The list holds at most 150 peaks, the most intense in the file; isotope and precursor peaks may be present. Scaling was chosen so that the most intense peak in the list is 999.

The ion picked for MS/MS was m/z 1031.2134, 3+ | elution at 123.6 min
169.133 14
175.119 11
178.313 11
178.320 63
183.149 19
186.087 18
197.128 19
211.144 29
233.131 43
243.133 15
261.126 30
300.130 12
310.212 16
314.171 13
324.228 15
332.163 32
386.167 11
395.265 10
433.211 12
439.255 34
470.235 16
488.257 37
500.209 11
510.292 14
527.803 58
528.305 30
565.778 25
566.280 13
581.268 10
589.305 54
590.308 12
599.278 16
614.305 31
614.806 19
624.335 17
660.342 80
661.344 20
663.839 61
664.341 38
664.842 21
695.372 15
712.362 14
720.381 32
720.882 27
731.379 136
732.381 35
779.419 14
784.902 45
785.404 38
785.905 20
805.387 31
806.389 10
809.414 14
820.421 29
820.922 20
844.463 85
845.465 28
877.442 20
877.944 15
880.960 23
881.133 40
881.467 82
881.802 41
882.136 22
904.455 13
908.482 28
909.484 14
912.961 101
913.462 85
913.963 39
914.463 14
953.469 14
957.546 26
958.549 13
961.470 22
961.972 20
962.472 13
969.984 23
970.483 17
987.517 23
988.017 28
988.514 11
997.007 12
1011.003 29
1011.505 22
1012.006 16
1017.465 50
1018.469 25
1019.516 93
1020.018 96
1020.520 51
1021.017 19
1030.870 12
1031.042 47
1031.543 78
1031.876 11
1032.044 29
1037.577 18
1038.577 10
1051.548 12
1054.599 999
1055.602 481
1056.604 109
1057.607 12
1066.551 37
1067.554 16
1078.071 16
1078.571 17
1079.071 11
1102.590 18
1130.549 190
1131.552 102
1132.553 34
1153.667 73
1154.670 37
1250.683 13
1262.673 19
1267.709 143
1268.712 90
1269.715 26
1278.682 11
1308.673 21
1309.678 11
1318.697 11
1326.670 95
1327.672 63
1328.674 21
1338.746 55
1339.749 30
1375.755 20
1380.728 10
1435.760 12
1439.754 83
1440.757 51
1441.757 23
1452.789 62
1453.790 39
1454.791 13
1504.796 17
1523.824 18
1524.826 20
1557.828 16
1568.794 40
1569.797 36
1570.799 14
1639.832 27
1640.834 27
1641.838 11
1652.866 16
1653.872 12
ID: M[Oxidation]IATSERPDIPVIEANANVPLLAATGNAAR (prob. 99%)
Formula: C132H223N39O44S
Calculated mass: 3090.6132 Da
Precursor error: +1.7 ppm
Bonds covered: 22 of 29
Neutral mass: 3090.618 Da
Matched peaks:
m/z 1054.599: y11
m/z 1055.602: y11 M+1
m/z 1130.549: b10
m/z 1267.709: y13
m/z 731.379: y8
m/z 1056.604: y11 M+2
m/z 1131.552: b10 M+1
m/z 912.961: b17^2+
m/z 1020.018: b19^2+ M+1
m/z 1326.670: b12
m/z 1019.516: b19^2+
m/z 1268.712: y13 M+1
m/z 844.463: y9
m/z 913.462: b17^2+ M+1
m/z 1439.754: b13
m/z 660.342: y7
m/z 1153.667: y12
m/z 1327.672: b12 M+1
m/z 1452.789: y15
m/z 663.839: b12^2+
m/z 527.803: y11^2+
m/z 1338.746: y14
m/z 589.305: y6
m/z 1440.757: b13 M+1
m/z 1020.520: b19^2+ M+2
m/z 1017.465: b9
m/z 784.902: b14^2+
m/z 233.131: a2
m/z 1568.794: b14
m/z 1453.790: y15 M+1
m/z 913.963: b17^2+ M+2
m/z 785.404: b14^2+ M+1
m/z 664.341: b12^2+ M+1
m/z 1154.670: y12 M+1
m/z 1066.551: b10-CH4SO
m/z 488.257: y5
m/z 1569.797: b14 M+1
m/z 732.381: y8 M+1
m/z 1132.553: b10 M+2
m/z 439.255: int(PVIE)
m/z 720.381: b13^2+
m/z 332.163: b3
m/z 614.305: b11^2+
m/z 805.387: b7
m/z 1339.749: y14 M+1
m/z 261.126: b2
m/z 528.305: y11^2+ M+1
m/z 1011.003: b19-NH3^2+
m/z 820.421: b15^2+
m/z 211.144: int(IP)
m/z 845.465: y9 M+1
m/z 720.882: b13^2+ M+1
m/z 1640.834: b15 M+1
m/z 1639.832: b15
m/z 1269.715: y13 M+2
m/z 957.546: y10
m/z 1018.469: b9 M+1
m/z 565.778: b10^2+
m/z 969.984: b18^2+
m/z 1441.757: b13 M+2
m/z 1011.505: b19-NH3^2+ M+1
m/z 961.470: b18-NH3^2+
m/z 664.842: b12^2+ M+2
m/z 1328.674: b12 M+2
m/z 661.344: y7 M+1
m/z 1375.755: b13-CH4SO
m/z 877.442: b16^2+
m/z 961.972: b18-NH3^2+ M+1
m/z 1524.826: y16 M+1
m/z 820.922: b15^2+ M+1
m/z 785.905: b14^2+ M+2
m/z 197.128: b2-CH4SO
m/z 614.806: b11^2+ M+1
m/z 183.149: int(IP-CO)
m/z 1021.017: b19^2+ M+3
m/z 1262.673: b12-CH4SO
m/z 1523.824: y16
m/z 186.087: int(AN)
m/z 1037.577: y11-NH3
m/z 970.483: b18^2+ M+1
m/z 624.335: int(PVIEAN)
m/z 1504.796: b14-CH4SO
m/z 310.212: int(IPV)
m/z 1652.866: y17
m/z 1067.554: b10-CH4SO M+1
m/z 1012.006: b19-NH3^2+ M+2
m/z 470.235: int(SERP)
m/z 324.228: int(PLL)
m/z 877.944: b16^2+ M+1
m/z 243.133: int(IE)
m/z 1570.799: b14 M+2
m/z 510.292: int(PVIEA)
m/z 914.463: b17^2+ M+3
m/z 953.469: b9-CH4SO
m/z 958.549: y10 M+1
m/z 1250.683: y13-NH3
m/z 904.455: b17-NH3^2+
m/z 314.171: int(IEA)
m/z 962.472: b18-NH3^2+ M+2
m/z 1454.791: y15 M+2
m/z 566.280: b10^2+ M+1
m/z 300.130: int(NAN)
m/z 1435.760: y15-NH3
m/z 1653.872: y17 M+1
m/z 590.308: y6 M+1
m/z 1057.607: y11 M+3
m/z 433.211: b4
m/z 175.119: y1
m/z 386.167: int(EANA)
m/z 1641.838: b15 M+2
m/z 395.265: int(PLLA)
m/z 1038.577: y11-NH3 M+1
m/z 806.389: b7 M+1
m/z 1380.728: y27^2+

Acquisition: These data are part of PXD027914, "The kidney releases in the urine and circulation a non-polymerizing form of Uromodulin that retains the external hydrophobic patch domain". Experimental condition: organism: Homo sapiens; method: Orbitrap Fusion Lumos, trypsin digest, EThcD. Enzymatic digestion was performed using trypsin. For these spectra the fragmentation method was HCD.